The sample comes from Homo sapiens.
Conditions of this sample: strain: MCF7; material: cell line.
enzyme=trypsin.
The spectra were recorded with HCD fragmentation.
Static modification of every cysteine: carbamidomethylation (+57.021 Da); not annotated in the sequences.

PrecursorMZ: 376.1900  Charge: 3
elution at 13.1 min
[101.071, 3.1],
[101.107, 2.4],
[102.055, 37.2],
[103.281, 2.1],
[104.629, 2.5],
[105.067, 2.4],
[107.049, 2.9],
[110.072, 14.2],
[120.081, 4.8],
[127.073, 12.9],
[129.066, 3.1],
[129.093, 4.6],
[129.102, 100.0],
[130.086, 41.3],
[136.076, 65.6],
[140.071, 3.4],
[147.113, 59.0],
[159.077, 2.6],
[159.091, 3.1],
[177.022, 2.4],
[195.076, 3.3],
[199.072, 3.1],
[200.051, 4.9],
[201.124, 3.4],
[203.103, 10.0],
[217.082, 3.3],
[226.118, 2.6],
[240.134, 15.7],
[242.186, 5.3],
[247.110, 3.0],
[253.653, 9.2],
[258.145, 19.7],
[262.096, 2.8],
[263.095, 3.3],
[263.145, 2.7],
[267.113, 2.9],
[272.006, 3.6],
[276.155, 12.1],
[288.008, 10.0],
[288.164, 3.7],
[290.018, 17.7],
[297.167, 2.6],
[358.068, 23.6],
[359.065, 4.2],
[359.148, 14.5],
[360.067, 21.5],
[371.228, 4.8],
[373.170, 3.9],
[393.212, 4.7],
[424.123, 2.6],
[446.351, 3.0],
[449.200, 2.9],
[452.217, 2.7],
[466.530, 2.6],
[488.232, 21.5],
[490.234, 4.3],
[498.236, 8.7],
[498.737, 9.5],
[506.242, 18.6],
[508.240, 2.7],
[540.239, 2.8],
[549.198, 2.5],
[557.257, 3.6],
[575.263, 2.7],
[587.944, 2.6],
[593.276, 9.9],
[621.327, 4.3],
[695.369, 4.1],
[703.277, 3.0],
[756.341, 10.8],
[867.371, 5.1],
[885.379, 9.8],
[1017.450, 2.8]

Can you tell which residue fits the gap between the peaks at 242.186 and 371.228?
Between the peaks lies a gap of 129.042, matching glutamate (E), for which the residue mass is 129.043.

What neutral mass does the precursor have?
1125.548 Da, which is the difference m/z − 1.00728 multiplied by 3.

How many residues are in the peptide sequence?
9 residues in total.

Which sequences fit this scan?
1. LKEYSETEK | 90%

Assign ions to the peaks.
129.102: y1-H2O, 136.076: immonium Y, 147.113: y1, 130.086: y1-NH3, 102.055: immonium E, 488.232: y4-H2O, 258.145: y2-H2O, 506.242: y4, 276.155: y2, 756.341: y6, 593.276: y5, 885.379: y7, 498.737: y8-H2O²⁺+i, 498.236: y8-H2O²⁺, 242.186: b2, 867.371: y7-H2O, 371.228: b3, 621.327: b5, 217.082: SE internal, 199.072: SE-H2O internal, 508.240: KEYS internal, 575.263: y5-H2O, 101.107: immonium K